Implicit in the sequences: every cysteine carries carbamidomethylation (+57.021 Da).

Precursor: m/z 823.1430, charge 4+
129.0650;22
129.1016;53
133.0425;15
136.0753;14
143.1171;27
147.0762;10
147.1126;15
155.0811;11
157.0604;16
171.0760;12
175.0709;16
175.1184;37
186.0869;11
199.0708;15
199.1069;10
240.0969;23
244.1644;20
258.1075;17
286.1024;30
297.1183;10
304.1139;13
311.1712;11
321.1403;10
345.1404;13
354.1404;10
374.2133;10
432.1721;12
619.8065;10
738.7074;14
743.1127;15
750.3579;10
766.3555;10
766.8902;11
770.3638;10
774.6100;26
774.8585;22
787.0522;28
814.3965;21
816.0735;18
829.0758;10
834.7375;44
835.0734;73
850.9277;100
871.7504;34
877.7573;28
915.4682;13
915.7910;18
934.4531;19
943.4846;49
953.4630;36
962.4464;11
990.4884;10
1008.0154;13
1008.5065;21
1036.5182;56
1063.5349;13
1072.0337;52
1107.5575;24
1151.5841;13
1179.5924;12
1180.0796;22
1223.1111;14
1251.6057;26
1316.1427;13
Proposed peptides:
* SSEQGGLEGSGSAAGEGKPALSEEERQEQTKR	0.99
Modified residues: none
Elemental formula: C131H217N43O56
Calculated mass: 3288.5454 Da
Error: -0.8 ppm
Protein: UBX domain-containing protein 1 (UBXN1, Q04323)
Species: Homo sapiens
Observed mass: 3288.543 Da
Order not fixed by the main ion series: G11-S12, G17-K18, P19-A20, L21-K31
Annotation: 850.9277: y14++ | 835.0734: y24+++ 13C | 1036.5182: y18++ | 1072.0337: y19++ | 943.4846: y16++ | 834.7375: y24+++ | 175.1184: y1 | 953.4630: y28+++ | 286.1024: b3-H2O | 877.7573: y25+++ | 1251.6057: y24++ | 1107.5575: y20++ | 240.0969: internal EQ-H2O | 129.0650: internal AG | 934.4531: y27+++ | 258.1075: internal EQ | 175.0709: b2 | 157.0604: b2-H2O | 738.7074: y20+++ | 1223.1111: y23++ | 1063.5349: y19-NH3++ | 345.1404: internal SEQ | 1008.0154: y17++ | 915.4682: y26+++ | 304.1139: b3 | 1316.1427: y25++ | 1179.5924: y22++ | 432.1721: b4 | 186.0869: internal QG | 766.8902: y12++ | 147.0762: a2

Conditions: Organism(s): Homo sapiens. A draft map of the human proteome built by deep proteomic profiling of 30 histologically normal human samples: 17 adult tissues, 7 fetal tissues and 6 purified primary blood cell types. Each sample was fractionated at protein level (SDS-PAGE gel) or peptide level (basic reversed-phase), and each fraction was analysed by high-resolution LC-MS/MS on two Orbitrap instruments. Conditions of this sample: clinical group: histologically normal; time: fetal; material: liver; extract: basic reversed-phase peptide fractionation; method: basic reversed-phase fractionation, LTQ Orbitrap Elite; fraction: 01. Frag. method: HCD.